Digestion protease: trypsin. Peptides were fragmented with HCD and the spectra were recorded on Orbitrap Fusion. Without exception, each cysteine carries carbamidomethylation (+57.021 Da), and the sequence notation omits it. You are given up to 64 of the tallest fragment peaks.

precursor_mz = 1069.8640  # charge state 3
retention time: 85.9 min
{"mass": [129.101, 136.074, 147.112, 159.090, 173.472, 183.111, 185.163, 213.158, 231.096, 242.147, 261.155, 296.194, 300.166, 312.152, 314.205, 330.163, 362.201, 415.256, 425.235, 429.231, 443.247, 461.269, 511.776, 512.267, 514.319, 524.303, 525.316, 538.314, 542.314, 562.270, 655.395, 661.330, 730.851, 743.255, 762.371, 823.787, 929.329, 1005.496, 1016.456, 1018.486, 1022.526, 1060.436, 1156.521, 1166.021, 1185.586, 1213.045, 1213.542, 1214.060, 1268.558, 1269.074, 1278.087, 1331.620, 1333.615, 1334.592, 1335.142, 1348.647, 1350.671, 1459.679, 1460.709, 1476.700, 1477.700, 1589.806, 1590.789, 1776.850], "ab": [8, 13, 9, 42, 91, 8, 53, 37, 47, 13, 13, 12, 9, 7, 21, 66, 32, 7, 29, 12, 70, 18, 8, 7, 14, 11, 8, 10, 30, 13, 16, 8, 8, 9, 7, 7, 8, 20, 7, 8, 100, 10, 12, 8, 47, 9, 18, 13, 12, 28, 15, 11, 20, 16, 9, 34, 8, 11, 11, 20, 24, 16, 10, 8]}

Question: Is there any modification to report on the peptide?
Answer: The answer is no.

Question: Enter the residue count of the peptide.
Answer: Residue count: 27.

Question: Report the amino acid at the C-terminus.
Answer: Lysine, written K.

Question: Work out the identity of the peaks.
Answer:
y1: 147.112
y2: 261.155
y3: 362.201
y4: 461.269
y9: 1022.526
y9++: 511.776
y10: 1185.586
y11: 1348.647
y12: 1476.700
y13: 1589.806
y20++: 1213.045
y22++: 1333.615
b2: 213.158
b3: 314.205
b4: 443.247
b5: 542.314
b6: 655.395
y1-H2O: 129.101
y9-NH3: 1005.496
y11-NH3: 1331.620
y12-NH3: 1459.679
y21-NH3++: 1268.558
b3-H2O: 296.194
b4-H2O: 425.235
b5-H2O: 524.303
a2: 185.163
a5: 514.319
TE internal: 231.096
IQ internal: 242.147
WI internal: 300.166
VTE-H2O internal: 312.152
VTE internal: 330.163
VTEV internal: 429.231
PNNHV internal: 562.270
immonium Y: 136.074
immonium W: 159.090
y20++ iso1: 1213.542
y12 iso1: 1477.700

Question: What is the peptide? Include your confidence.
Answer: LVTEVIQNGDDFTWIQYYPNNHVVTNK [near certain, 99%]

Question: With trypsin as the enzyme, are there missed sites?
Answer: The peptide contains none.